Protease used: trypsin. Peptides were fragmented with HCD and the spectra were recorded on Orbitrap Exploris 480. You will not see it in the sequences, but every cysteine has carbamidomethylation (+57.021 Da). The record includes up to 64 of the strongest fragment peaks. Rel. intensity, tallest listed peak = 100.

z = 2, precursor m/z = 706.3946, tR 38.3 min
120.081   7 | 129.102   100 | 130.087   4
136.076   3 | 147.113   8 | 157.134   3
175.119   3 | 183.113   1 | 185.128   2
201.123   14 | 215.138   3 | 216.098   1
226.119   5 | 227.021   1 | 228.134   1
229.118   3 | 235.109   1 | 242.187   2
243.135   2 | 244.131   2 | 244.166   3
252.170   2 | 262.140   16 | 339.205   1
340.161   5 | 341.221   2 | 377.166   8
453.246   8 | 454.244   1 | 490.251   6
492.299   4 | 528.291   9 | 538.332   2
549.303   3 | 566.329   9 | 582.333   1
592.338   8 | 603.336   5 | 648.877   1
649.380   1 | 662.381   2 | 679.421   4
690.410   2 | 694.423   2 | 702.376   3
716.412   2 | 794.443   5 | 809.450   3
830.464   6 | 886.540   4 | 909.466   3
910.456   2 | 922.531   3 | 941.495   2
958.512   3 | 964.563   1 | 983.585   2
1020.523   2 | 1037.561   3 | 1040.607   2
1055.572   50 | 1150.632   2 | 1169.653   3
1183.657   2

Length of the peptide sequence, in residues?
Its length is 12 residues.

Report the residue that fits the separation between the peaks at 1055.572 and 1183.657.
The difference is 128.085, which corresponds to lysine (K), residue mass 128.095.

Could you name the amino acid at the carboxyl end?
K, that is, lysine.

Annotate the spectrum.
| m/z | ion |
|---|---|
| 129.102 | y1-H2O |
| 130.087 | y1-NH3 |
| 147.113 | y1 |
| 201.123 | a2 |
| 226.119 | int PQ |
| 228.134 | int NL |
| 229.118 | b2 |
| 242.187 | int LK |
| 244.131 | y2-H2O |
| 262.140 | y2 |
| 339.205 | b3-H2O |
| 340.161 | int PQN |
| 341.221 | int NLL |
| 377.166 | y3 |
| 453.246 | int PQNL |
| 490.251 | y4 |
| 528.291 | y9++ |
| 566.329 | int PQNLL |
| 582.333 | b5 |
| 592.338 | y10++ |
| 603.336 | y5 |
| 648.877 | y11++ |
| 649.380 | y11++ 13C |
| 716.412 | y6 |
| 809.450 | b7 |
| 830.464 | y7 |
| 922.531 | b8 |
| 941.495 | y8-NH3 |
| 958.512 | y8 |
| 1037.561 | y9-H2O |
| 1055.572 | y9 |
| 1150.632 | b10 |
| 1183.657 | y10 |

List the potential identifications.
DLKPQNLLIDDK (99%)